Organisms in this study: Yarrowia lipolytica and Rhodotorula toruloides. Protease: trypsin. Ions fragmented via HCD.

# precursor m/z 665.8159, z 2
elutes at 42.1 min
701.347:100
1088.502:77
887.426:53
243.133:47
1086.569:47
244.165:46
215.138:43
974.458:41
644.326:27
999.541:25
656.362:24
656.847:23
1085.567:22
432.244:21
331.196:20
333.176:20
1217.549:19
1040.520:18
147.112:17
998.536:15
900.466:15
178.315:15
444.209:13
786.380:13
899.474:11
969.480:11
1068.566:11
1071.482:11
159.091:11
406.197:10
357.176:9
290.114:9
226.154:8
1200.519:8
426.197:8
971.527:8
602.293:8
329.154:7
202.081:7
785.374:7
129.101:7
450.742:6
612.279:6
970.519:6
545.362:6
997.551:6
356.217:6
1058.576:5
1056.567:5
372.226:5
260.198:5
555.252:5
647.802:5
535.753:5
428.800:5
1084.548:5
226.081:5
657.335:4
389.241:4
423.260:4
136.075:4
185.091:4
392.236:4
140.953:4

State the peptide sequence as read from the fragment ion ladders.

Neutral precursor mass: 1329.617 Da, from m/z 665.8159 at charge 2+.

Take water plus a proton (19.018) as the start and read the y series from the C-terminus:
y1 147.112: +128.094 = K
y 333.176: +186.064 = a gap that could be W, or A + D, or E + G
y 432.244: +99.068 = V
y 644.326: +212.082 = a gap that could be D + P
y 701.347: +57.021 = G
y 887.426: +186.079 = W
y 974.458: +87.032 = S
y 1088.502: +114.044 = N
y 1217.549: +129.047 = E
From: last y ion; to: whole peptide (MH+); difference: 113.08 = L/I

b series, read from the N-terminus, beginning at a proton (1.007):
b2 243.133: +242.126 = a gap that could be E + L/I, or K + N
b3 357.176: +114.043 = N
b4 444.209: +87.033 = S

These singly charged ions give only part of the sequence: LENSWG{212.082}V{186.064}K. Leu and Ile weigh the same, so both are written L.

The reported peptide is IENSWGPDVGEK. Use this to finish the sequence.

- PD: calculated 212.080, observed 212.082
- GE: calculated 186.064, observed 186.064
Peptide mass: 1329.620 Da (calculated).

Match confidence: 0.99
Matched peaks: 129.10 y1-H2O, 147.11 y1, 159.09 imm. W, 202.08 int. NS, 215.14 a2, 243.13 b2, 333.18 y3, 357.18 b3, 426.20 b4-H2O, 432.24 y4, 444.21 b4, 535.75 y10-H2O^2, 612.28 b5-H2O, 644.33 y6, 701.35 y7, 887.43 y8, 974.46 y9, 1071.48 y10-NH3, 1088.50 y10, 1200.52 y11-NH3, 1217.55 y11